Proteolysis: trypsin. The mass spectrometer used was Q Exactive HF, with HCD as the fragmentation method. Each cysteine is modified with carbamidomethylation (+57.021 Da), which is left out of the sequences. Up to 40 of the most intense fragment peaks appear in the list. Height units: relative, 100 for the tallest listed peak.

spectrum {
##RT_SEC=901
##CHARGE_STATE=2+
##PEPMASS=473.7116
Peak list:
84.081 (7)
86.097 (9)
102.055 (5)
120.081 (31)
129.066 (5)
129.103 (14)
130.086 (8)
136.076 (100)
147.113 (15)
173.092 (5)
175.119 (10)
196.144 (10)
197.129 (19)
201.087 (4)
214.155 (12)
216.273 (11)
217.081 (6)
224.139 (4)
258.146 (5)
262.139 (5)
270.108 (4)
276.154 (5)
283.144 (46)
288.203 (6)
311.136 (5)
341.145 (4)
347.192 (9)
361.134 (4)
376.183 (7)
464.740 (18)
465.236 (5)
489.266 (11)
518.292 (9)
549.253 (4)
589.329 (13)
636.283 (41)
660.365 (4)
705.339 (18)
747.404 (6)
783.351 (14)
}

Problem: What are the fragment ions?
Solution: 147.113 -> y1, 276.154 -> y2, 347.192 -> y3, 549.253 -> y5, 636.283 -> y6, 783.351 -> y7, 311.136 -> b2, 129.103 -> y1-H2O, 130.086 -> y1-NH3, 258.146 -> y2-H2O, 283.144 -> a2, 173.092 -> internal AE-CO, 201.087 -> internal AE, 361.134 -> internal SSDA, 84.081 -> imm. K-NH3, 102.055 -> imm. E, 120.081 -> imm. F, 136.076 -> imm. Y

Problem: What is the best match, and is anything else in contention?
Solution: YFSSDAEK
P(correct): 0.99

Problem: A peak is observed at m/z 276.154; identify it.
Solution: The m/z 276.154 peak is y2, meaning the last 2 residues (EK), charge 1+.

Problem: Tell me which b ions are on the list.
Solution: b2.

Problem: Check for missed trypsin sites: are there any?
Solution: None.